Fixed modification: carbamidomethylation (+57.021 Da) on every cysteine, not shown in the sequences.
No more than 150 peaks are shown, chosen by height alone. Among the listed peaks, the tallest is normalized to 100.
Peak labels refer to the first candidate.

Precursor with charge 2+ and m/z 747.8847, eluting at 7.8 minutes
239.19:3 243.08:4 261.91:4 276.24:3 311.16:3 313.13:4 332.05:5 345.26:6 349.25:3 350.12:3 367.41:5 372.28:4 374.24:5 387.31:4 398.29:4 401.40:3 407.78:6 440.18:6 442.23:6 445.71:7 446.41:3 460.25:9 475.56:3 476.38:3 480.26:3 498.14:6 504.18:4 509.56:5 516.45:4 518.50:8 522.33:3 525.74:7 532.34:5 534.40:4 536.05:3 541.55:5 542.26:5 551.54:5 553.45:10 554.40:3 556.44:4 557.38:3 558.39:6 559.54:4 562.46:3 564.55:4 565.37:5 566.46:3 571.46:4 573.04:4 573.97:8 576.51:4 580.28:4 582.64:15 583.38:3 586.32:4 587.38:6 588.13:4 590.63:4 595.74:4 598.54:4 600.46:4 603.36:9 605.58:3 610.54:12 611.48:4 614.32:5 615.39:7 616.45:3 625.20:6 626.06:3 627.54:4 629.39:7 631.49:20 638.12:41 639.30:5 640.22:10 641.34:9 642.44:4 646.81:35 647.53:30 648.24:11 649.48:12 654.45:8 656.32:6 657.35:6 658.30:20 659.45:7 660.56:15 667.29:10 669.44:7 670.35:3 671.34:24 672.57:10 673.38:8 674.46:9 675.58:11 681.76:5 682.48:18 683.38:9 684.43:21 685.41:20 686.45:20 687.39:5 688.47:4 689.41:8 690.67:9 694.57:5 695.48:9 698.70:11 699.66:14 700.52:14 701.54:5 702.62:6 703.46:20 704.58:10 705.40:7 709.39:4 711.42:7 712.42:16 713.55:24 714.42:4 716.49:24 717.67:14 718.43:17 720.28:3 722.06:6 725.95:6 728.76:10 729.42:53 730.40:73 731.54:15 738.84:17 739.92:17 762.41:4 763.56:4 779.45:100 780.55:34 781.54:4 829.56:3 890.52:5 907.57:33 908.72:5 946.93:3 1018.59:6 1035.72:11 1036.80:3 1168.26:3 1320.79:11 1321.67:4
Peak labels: 779.45 y6, 638.12 y10-H2O^2+, 646.81 y10^2+, 780.55 y6 isotope, 907.57 y7, 716.49 b6, 682.48 y5, 738.84 precursor-H2O^2+, 582.64 y9^2+, 717.67 b6 isotope, 1035.72 y8, 1320.79 b11, 553.45 y4, 460.25 b4, 683.38 y5 isotope, 442.23 b4-H2O, 908.72 y7 isotope, 1321.67 b11 isotope, 554.40 y4 isotope, 1036.80 y8 isotope
Candidate: SDEQKKPEQIHR, very strong
Modified residues: none
Chemical formula: C62H103N21O22
Precursor mass error: -2.5 ppm
Share of listed intensity explained: 28%
Protein match: Deferrochelatase (efeB, P39597)
Position in protein: 2-13
Measured neutral mass: 1493.755 Da
Order not shown by the fragments: S1-D2, Q9-H11

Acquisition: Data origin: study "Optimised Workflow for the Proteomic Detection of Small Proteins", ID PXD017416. The sample was taken from Bacillus subtilis subsp. subtilis str. 168. Protease used: trypsin. Ions fragmented via CID. Fragment tolerance: 0.5 m/z.